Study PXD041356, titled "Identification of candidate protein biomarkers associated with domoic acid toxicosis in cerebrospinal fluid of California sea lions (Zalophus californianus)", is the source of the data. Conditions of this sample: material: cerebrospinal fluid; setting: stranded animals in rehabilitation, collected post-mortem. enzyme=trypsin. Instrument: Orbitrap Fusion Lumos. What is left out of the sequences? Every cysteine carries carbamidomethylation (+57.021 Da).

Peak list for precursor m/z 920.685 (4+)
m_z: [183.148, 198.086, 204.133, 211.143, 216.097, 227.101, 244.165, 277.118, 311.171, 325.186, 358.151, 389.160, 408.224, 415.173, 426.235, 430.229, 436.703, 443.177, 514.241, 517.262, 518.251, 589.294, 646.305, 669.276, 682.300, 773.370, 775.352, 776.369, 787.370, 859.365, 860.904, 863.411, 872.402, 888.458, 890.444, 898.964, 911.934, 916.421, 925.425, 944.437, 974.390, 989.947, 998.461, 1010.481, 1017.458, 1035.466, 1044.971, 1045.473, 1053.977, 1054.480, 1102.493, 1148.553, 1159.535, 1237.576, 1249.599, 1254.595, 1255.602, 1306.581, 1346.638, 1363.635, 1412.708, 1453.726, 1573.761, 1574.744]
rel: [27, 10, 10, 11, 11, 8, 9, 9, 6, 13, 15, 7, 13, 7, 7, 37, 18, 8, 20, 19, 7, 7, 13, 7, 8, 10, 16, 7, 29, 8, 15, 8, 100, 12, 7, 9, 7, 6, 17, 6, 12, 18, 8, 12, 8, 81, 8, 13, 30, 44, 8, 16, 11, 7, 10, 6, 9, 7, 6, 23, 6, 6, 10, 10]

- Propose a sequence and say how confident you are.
  YGHGVSEEDKGFGPIFEEQPINTIYPEESPEGK - almost certain

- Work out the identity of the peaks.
  204.133 -> y2+, 430.229 -> y4+, 517.262 -> y5+, 646.305 -> y6+, 775.352 -> y7+, 872.402 -> y8+, 436.703 -> y8++, 1035.466 -> y9+, 1148.553 -> y10+, 1249.599 -> y11+, 1363.635 -> y12+, 1573.761 -> y14+, 358.151 -> b3+, 415.173 -> b4+, 514.241 -> b5+, 859.365 -> b8+, 974.390 -> b9+, 1102.493 -> b10+, 1306.581 -> b12+, 682.300 -> b13++, 787.370 -> b15++, 860.904 -> b16++, 925.425 -> b17++, 989.947 -> b18++, 1053.977 -> b19++, 1159.535 -> b31+++, 1017.458 -> y9-H2O+, 1574.744 -> y28-H2O++, 1044.971 -> b19-H2O++, 1045.473 -> b19-NH3++, 916.421 -> precursor-NH3++++, 183.148 -> int. PI-CO, 198.086 -> int. NT-H2O, 211.143 -> int. PI, 216.097 -> int. NT, 227.101 -> int. PE, 277.118 -> int. FE, 325.186 -> int. PIN, 426.235 -> int. PINT, 443.177 -> int. PEES, 669.276 -> int. PEESPE, 1054.480 -> b19++ M+1